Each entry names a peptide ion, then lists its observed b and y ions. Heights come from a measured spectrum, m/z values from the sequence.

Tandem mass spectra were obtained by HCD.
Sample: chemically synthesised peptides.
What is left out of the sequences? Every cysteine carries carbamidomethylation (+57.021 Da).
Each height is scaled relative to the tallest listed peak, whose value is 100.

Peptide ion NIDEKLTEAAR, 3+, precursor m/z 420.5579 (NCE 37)
> 547.283:100 [y5]
> 446.236:61 [y4]
> 317.193:59 [y3]
> 660.367:59 [y6]
> 175.119:48 [y1]
> 246.156:17 [y2]
> 600.299:6 [b5]
> 394.735:3 [y7^2]
> 543.277:3 [b10^2]
> 788.462:3 [y7]
> 343.161:2 [b3]
> 159.100:1 [y3^2]
> 507.759:1 [b9^2]
> 516.770:1 [y9^2]
> 573.312:1 [y10^2]

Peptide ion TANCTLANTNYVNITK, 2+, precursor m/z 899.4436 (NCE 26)
> 1137.590:100 [y10]
> 1066.553:71 [y9]
> 475.287:58 [y4]
> 248.160:44 [y2]
> 1250.674:42 [y11]
> 952.510:32 [y8]
> 1351.722:27 [y12]
> 574.356:24 [y5]
> 851.462:22 [y7]
> 447.166:20 [b4]
> 287.135:17 [b3]
> 361.245:16 [y3]
> 661.297:16 [b6]
> 737.419:13 [y6]
> 548.213:12 [b5]
> 173.092:11 [b2]
> 732.334:10 [b7]
> 147.113:9 [y1]
> 813.401:9 [y14^2]
> 1511.752:8 [y13]
> 756.380:5 [y13^2]
> 846.377:5 [b8]
> 947.425:4 [b9]
> 1224.531:3 [b11]
> 1323.600:2 [b12]
> 1550.727:2 [b14]

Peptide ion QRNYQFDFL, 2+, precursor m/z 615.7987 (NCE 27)
> 952.427:100 [b7]
> 476.717:45 [b7^2]
> 279.170:44 [y2]
> 690.332:41 [b5]
> 837.400:23 [b6]
> 1099.496:20 [b8]
> 132.102:12 [y1]
> 550.251:11 [b8^2]
> 562.273:11 [b4]
> 345.670:10 [b5^2]
> 419.204:5 [b6^2]
> 285.167:3 [b2]
> 394.197:3 [y3]

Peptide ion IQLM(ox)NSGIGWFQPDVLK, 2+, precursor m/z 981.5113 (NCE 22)
> 571.345:100 [y5]
> 1089.573:67 [y9]
> 860.940:56 [y15^2]
> 846.472:33 [y7]
> 873.450:33 [b8]
> 1391.678:33 [b12]
> 242.150:22 [b2]
> 699.404:22 [y6]
> 1116.551:22 [b10]
> 1259.678:22 [y11]
> 260.197:11 [y2]
> 355.234:11 [b3]
> 703.344:11 [b6]
> 924.969:11 [y16^2]

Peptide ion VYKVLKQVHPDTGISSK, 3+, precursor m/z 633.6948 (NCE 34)
> 804.410:100 [y8]
> 705.391:40 [y13^2]
> 754.925:39 [y14^2]
> 321.177:34 [y3]
> 592.330:32 [y6]
> 648.849:29 [y12^2]
> 818.973:29 [y15^2]
> 490.302:28 [b4]
> 147.113:25 [y1]
> 402.709:24 [y8^2]
> 234.145:23 [y2]
> 941.469:22 [y9]
> 263.139:16 [b2]
> 391.234:16 [b3]
> 707.357:13 [y7]
> 471.238:10 [y9^2]
> 1040.537:10 [y10]
> 491.282:9 [y5]
> 548.337:7 [b9^2]
> 584.801:7 [y11^2]
> 1168.596:7 [y11]
> 1095.667:6 [b9]
> 603.386:5 [b5]
> 733.412:5 [b13^2]
> 900.504:5 [y16^2]
> 434.261:4 [y4]
> 1296.691:4 [y12]
> 654.377:3 [b11^2]
> 859.540:3 [b7]
> 520.772:2 [y10^2]
> 789.954:2 [b14^2]
> 958.608:2 [b8]
> 1409.775:2 [y13]

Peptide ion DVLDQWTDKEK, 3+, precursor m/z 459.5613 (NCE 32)
> 806.404:100 [y6]
> 620.325:95 [y5]
> 581.791:77 [y9^2]
> 215.103:70 [b2]
> 525.249:65 [y8^2]
> 404.250:47 [y3]
> 147.113:39 [y1]
> 519.277:36 [y4]
> 1049.490:35 [y8]
> 276.155:24 [y2]
> 467.735:23 [y7^2]
> 934.463:20 [y7]
> 310.666:7 [y5^2]
> 202.629:2 [y3^2]
> 260.142:2 [y4^2]
> 328.187:2 [b3]
> 403.706:2 [y6^2]
> 443.214:2 [b4]

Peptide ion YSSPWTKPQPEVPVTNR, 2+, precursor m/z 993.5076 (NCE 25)
> 1136.606:100 [y10]
> 824.944:31 [y14^2]
> 586.331:22 [y5]
> 850.409:21 [b7]
> 911.495:20 [y8]
> 868.460:12 [y15^2]
> 722.314:9 [b6]
> 1400.684:9 [b12]
> 1075.521:8 [b9]
> 175.119:7 [y1]
> 632.854:7 [y11^2]
> 1264.701:7 [y11]
> 685.399:6 [y6]
> 1365.749:6 [y12]
> 683.378:4 [y12^2]
> 621.267:3 [b5]
> 289.162:2 [y2]
> 390.210:2 [y3]
> 1301.616:2 [b11]
> 1039.553:1 [y9]
> 1172.573:1 [b10]
> 1811.896:1 [b16]

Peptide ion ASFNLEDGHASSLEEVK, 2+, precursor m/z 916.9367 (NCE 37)
> 147.113:100 [y1]
> 246.181:93 [y2]
> 862.452:67 [y8]
> 791.415:58 [y7]
> 1056.532:56 [y10]
> 1300.602:49 [y12]
> 420.188:48 [b4]
> 1171.559:48 [y11]
> 971.422:34 [b9]
> 159.076:33 [b2]
> 533.272:32 [b5]
> 504.266:31 [y4]
> 375.224:28 [y3]
> 704.383:25 [y6]
> 999.511:18 [y9]
> 1413.686:18 [y13]
> 306.145:17 [b3]
> 617.350:17 [y5]
> 1042.459:17 [b10]
> 1129.491:11 [b11]
> 1587.692:11 [b15]

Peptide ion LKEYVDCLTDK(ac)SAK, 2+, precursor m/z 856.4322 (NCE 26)
> 1079.504:100 [y9]
> 1470.678:69 [y12]
> 242.186:60 [b2]
> 1178.572:57 [y10]
> 1341.635:57 [y11]
> 964.477:53 [y8]
> 371.229:47 [b3]
> 799.890:42 [y13^2]
> 475.287:37 [y4]
> 633.361:32 [b5]
> 691.362:29 [y6]
> 748.388:27 [b6]
> 534.292:22 [b4]
> 305.182:20 [y3]
> 804.446:20 [y7]
> 590.314:16 [y5]
> 1237.577:13 [b10]
> 147.113:10 [y1]
> 218.150:10 [y2]
> 1021.502:10 [b8]
> 908.418:5 [b7]
> 735.843:3 [y12^2]
> 1122.550:3 [b9]
> 1407.682:3 [b11]
> 1565.752:2 [b13]

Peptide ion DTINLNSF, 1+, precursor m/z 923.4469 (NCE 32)
> 444.209:100 [b4]
> 557.293:69 [b5]
> 217.082:59 [b2]
> 330.166:40 [b3]
> 367.161:19 [y3]
> 253.118:11 [y2]
> 758.368:9 [b7]

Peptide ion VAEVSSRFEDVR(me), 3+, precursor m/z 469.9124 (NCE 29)
> 619.312:100 [y10^2]
> 654.831:99 [y11^2]
> 554.791:37 [y9^2]
> 288.203:31 [y2]
> 505.257:26 [y8^2]
> 171.113:19 [b2]
> 610.301:9 [b11^2]
> 189.135:5 [y1]
> 300.155:5 [b3]
> 461.741:4 [y7^2]
> 679.341:3 [y5]
> 403.230:2 [y3]
> 532.273:1 [y4]
> 1120.527:1 [b10]

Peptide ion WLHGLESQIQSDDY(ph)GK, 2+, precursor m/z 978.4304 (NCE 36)
> 764.250:100 [y6]
> 447.164:81 [y3]
> 437.230:74 [b3]
> 828.849:49 [y14^2]
> 562.191:43 [y4]
> 204.134:40 [y2]
> 677.218:37 [y5]
> 147.113:21 [y1]
> 1005.392:19 [y8]
> 1064.552:16 [b9]
> 1220.483:14 [y10]
> 494.251:13 [b4]
> 1519.631:13 [y13]
> 607.335:12 [b5]
> 736.378:11 [b6]

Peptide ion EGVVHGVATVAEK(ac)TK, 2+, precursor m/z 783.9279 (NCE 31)
> 591.828:100 [y11^2]
> 1045.589:100 [y10]
> 1182.648:51 [y11]
> 889.499:44 [y8]
> 286.140:35 [b3]
> 522.267:30 [b5]
> 641.362:23 [y12^2]
> 618.346:22 [y5]
> 988.567:22 [y9]
> 418.266:20 [y3]
> 248.160:18 [y2]
> 818.462:17 [y7]
> 579.289:15 [b6]
> 678.357:15 [b7]
> 187.071:14 [b2]
> 547.309:14 [y4]
> 1149.590:14 [b12]
> 147.113:11 [y1]
> 749.394:11 [b8]
> 717.414:10 [y6]
> 1020.547:9 [b11]
> 660.351:7 [b13^2]
> 719.407:7 [y14^2]
> 850.442:6 [b9]
> 1319.695:5 [b13]
> 385.208:3 [b4]
> 949.510:3 [b10]
> 1281.716:3 [y12]

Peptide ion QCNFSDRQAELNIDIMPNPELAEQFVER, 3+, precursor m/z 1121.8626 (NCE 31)
> 1428.712:100 [y12]
> 1217.616:44 [y10]
> 878.437:23 [y7]
> 991.521:21 [y8]
> 846.376:20 [b14^2]
> 1559.752:15 [y13]
> 609.312:14 [y10^2]
> 175.119:13 [y1]
> 807.400:11 [y6]
> 1236.506:11 [b10]
> 678.357:10 [y5]
> 732.320:10 [b12^2]
> 289.096:8 [b2]
> 675.299:7 [b11^2]
> 1331.659:7 [y11]
> 1787.863:7 [y15]
> 618.757:6 [b10^2]
> 1107.464:6 [b9]
> 1691.744:6 [b14]
> 550.298:5 [y4]
> 788.862:5 [b13^2]
> 1120.563:5 [y9]
> 1349.590:5 [b11]
> 1463.633:5 [b12]
> 1935.869:5 [b16]
> 403.230:4 [y3]
> 714.859:4 [y12^2]
> 304.162:3 [y2]